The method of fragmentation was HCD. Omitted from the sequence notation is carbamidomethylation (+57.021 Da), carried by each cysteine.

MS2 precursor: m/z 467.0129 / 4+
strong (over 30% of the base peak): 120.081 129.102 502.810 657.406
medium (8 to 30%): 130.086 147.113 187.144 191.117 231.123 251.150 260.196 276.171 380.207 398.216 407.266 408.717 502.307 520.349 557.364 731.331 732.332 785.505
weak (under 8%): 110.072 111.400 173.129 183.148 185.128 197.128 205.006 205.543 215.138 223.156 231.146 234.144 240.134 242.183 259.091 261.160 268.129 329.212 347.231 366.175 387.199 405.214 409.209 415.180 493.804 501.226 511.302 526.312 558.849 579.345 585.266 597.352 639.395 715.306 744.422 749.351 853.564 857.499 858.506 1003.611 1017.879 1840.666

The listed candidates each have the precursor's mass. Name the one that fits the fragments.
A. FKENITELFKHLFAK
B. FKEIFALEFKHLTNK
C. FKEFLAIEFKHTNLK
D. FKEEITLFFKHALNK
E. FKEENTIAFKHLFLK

E.

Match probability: 99%
Assignments: y_1-H2O = 129.102 | imm F = 120.081 | y_5 = 657.406 | y_8++ iso1 = 502.810 | y_8++ = 502.307 | y_1 = 147.113 | y_3 = 407.266 | y_1-NH3 = 130.086 | b_2 = 276.171 | y_4 = 520.349 | internal HL = 251.150 | y_6 = 785.505 | b_6-H2O = 731.331 | internal TI-CO = 187.144 | y_2 = 260.196 | internal HLF = 398.216 | y_9++ = 558.849 | b_6 = 749.351 | imm H = 110.072 | internal HLFL = 511.302 | internal FKHL = 526.312 | internal LF = 261.160 | internal TI-H2O = 197.128 | internal TI = 215.138 | internal HL-CO = 223.156 | y_8 = 1003.611 | internal EE = 259.091 | b_3-H2O = 387.199 | y_5++ = 329.212 | b_3 = 405.214 | b_6-H2O++ = 366.175 | internal IA = 185.128